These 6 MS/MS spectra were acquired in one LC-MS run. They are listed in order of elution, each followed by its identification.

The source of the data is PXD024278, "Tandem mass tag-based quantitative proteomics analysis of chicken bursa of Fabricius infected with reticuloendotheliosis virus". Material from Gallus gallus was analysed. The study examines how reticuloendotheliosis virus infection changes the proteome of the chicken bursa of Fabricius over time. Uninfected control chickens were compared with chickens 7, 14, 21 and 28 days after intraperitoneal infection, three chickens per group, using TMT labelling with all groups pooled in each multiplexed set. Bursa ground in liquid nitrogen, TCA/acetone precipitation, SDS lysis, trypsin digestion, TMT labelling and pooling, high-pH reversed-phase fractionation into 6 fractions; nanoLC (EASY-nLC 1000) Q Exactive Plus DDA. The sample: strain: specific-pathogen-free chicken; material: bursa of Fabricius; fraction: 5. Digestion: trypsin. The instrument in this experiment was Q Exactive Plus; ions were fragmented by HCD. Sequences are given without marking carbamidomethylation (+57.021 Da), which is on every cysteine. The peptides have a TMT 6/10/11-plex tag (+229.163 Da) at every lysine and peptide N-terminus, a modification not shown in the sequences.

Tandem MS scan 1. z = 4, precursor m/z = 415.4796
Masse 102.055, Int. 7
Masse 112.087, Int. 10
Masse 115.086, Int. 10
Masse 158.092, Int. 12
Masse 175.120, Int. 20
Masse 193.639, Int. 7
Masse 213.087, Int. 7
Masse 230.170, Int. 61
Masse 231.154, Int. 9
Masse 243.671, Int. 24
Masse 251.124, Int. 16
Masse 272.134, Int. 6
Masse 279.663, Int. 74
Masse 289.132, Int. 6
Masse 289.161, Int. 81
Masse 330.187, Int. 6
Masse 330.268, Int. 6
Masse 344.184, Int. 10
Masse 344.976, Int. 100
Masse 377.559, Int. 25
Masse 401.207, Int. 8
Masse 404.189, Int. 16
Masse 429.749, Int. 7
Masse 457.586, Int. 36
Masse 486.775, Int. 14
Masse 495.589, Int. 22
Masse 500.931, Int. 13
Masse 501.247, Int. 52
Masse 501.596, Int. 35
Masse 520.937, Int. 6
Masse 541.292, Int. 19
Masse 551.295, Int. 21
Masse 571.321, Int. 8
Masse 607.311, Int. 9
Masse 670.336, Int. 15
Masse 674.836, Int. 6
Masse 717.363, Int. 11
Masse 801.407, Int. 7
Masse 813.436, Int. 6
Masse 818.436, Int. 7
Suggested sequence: RGDENKPDGGR
Est. probability: 99%
Lower-ranked matches: -
From protein: Eukaryotic translation initiation factor 4B (EIF4B, A0A8V0ZQ22)
Measured neutral mass: 1657.889 Da
Peak identities: y1 = 175.120 | y3 = 289.161 | y4 = 404.189 | y5 = 501.247 | y5 2+ = 251.124 | y6 2+ = 429.749 | y7 2+ = 486.775 | y8 2+ = 551.295 | b1 2+ = 193.639 | b3 2+ = 279.663 | b4 2+ = 344.184 | b5 = 801.407 | b5 2+ = 401.207 | b8 3+ = 457.586 | y1-NH3 = 158.092 | y3-NH3 = 272.134 | b3-NH3 = 541.292 | b4-NH3 = 670.336 | b6-NH3 2+ = 571.321 | int PD = 213.087 | imm(E) = 102.055 | imm(R-NH3) = 112.087 | tag ion = 230.170

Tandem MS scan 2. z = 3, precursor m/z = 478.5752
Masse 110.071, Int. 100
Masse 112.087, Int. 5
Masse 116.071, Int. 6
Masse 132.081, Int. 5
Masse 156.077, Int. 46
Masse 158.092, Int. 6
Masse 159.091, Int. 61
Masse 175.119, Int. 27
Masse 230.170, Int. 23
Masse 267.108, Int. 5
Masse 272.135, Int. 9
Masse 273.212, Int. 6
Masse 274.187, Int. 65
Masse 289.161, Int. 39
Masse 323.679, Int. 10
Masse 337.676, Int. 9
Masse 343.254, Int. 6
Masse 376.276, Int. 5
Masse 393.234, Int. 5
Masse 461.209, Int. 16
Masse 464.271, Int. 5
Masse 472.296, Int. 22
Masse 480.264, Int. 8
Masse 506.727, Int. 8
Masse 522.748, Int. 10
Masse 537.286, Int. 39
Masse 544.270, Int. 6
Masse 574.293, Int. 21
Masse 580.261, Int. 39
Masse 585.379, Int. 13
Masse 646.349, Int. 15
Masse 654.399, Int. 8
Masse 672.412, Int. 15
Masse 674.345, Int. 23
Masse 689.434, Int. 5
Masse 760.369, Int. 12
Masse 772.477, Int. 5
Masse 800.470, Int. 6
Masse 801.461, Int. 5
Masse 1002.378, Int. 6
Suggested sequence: YSGHWLGDNR
Est. probability: 99%
Lower-ranked matches: -
From protein: P-type domain-containing protein (GAA2, A0A8V0Z4C3)
Measured neutral mass: 1432.704 Da
Peak identities: y1 = 175.119 | y2 = 289.161 | y4 = 461.209 | y5 = 574.293 | y6 = 760.369 | b1 = 393.234 | b2 = 480.264 | b3 = 537.286 | b4 = 674.345 | b4 2+ = 337.676 | y1-NH3 = 158.092 | y2-NH3 = 272.135 | a4 = 646.349 | imm(H) = 110.071 | imm(R-NH3) = 112.087 | imm(W) = 159.091 | tag ion = 230.170

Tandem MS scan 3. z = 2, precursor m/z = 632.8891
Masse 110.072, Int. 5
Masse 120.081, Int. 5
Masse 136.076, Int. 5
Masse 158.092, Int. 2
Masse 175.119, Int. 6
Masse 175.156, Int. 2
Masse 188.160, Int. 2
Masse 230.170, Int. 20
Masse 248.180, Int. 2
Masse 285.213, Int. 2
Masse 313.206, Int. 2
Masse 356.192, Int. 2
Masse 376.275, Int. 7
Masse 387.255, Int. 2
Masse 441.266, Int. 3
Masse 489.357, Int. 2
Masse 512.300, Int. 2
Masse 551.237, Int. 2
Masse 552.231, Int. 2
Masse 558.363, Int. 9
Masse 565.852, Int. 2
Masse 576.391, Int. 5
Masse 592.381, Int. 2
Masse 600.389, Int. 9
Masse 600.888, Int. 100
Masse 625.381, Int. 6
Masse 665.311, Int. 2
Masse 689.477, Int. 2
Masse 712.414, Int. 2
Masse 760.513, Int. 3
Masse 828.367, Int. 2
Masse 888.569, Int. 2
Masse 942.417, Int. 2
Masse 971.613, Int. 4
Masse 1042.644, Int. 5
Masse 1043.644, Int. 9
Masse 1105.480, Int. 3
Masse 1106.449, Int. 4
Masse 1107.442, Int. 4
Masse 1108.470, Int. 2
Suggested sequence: M[+15.9949]QALSLK
Est. probability: 90%
Lower-ranked matches: -
From protein: Nuclear pore complex protein Nup155 (NUP155, F1NPS0)
Measured neutral mass: 1263.764 Da
Peak identities: y1 = 376.275 | y2 = 489.357 | y3 = 576.391 | y4 = 689.477 | y5 = 760.513 | y6 = 888.569 | b2-CH4SO = 441.266 | b3-CH4SO = 512.300 | b5-CH4SO = 712.414 | prec-CH4SO 2+ = 600.888 | tag ion = 230.170

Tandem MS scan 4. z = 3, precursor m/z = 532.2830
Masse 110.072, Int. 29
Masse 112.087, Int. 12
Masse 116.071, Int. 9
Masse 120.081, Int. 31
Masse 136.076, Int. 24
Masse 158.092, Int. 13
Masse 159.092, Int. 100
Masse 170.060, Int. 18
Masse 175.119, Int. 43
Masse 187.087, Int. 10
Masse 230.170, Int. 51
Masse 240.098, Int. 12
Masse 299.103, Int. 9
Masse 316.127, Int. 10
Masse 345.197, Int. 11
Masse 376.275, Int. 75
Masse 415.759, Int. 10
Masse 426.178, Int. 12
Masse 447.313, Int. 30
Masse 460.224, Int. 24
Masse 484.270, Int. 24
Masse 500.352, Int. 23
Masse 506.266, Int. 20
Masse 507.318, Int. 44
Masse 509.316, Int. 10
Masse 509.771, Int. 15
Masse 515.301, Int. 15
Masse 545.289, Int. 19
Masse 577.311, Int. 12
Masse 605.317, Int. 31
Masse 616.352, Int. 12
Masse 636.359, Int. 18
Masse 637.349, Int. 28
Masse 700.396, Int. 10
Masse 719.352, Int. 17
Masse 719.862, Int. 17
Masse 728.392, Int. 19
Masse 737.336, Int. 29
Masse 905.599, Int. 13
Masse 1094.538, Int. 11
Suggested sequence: DRPFICAPSFR
Est. probability: 99%
Lower-ranked matches: -
Measured neutral mass: 1593.827 Da
Peak identities: y1 = 175.119 | y4 = 506.266 | y5 = 577.311 | y6 = 737.336 | y9 = 1094.538 | b1 = 345.197 | b6 2+ = 509.771 | b7 2+ = 545.289 | y1-NH3 = 158.092 | b2-NH3 = 484.270 | b4-NH3 = 728.392 | imm(R-NH3) = 112.087 | imm(F) = 120.081 | tag ion = 230.170

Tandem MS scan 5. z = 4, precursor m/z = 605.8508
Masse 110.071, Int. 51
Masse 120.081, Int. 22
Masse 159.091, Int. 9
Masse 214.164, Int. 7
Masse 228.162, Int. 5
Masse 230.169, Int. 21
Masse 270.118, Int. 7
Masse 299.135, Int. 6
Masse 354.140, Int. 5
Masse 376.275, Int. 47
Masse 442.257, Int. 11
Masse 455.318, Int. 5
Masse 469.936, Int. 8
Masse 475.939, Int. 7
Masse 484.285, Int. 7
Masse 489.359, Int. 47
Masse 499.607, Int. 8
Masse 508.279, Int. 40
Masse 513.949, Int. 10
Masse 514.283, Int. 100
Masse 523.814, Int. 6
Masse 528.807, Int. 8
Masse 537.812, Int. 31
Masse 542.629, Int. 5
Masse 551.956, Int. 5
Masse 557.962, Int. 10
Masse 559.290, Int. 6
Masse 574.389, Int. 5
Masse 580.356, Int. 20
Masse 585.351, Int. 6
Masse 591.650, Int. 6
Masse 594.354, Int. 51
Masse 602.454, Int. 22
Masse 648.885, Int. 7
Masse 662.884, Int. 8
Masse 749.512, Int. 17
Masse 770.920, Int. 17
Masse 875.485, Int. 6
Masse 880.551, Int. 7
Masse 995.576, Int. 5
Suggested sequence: DVDKGTLHTDMFLLK
Est. probability: 99%
Lower-ranked matches: -
Measured neutral mass: 2419.374 Da
Peak identities: y1 = 376.275 | y2 = 489.359 | y4 = 749.512 | y5 = 880.551 | y6 = 995.576 | b3 = 559.290 | b6 2+ = 537.812 | b7 2+ = 594.354 | b8 2+ = 662.884 | b8 3+ = 442.257 | b9 3+ = 475.939 | b10 2+ = 770.920 | b10 3+ = 514.283 | b11 3+ = 557.962 | b6-H2O 2+ = 528.807 | b7-H2O 2+ = 585.351 | int HTD = 354.140 | imm(H) = 110.071 | imm(F) = 120.081 | tag ion = 230.169

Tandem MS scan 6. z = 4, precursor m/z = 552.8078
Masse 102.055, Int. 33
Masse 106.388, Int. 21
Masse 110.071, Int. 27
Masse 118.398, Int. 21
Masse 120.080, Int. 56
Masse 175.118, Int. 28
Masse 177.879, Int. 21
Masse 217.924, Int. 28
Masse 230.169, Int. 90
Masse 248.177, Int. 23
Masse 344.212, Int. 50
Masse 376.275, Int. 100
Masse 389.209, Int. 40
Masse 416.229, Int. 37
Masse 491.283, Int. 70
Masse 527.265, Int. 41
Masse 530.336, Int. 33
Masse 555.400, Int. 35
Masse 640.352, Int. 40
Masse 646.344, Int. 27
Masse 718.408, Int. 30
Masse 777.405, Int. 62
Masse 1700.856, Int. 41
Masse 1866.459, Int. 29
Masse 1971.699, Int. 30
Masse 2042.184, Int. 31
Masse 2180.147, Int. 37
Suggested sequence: NFLNTVATDIIHLHSQR
Est. probability: 90%
Lower-ranked matches: -
From protein: ATP binding cassette subfamily F member 3 (ABCF3, A0A8V0YXV2)
Measured neutral mass: 2207.202 Da
Peak identities: y1 = 175.118 | y4 = 527.265 | y5 = 640.352 | y6 = 777.405 | y6 2+ = 389.209 | b1 = 344.212 | b2 = 491.283 | b4 = 718.408 | imm(H) = 110.071 | imm(F) = 120.080 | tag ion = 230.169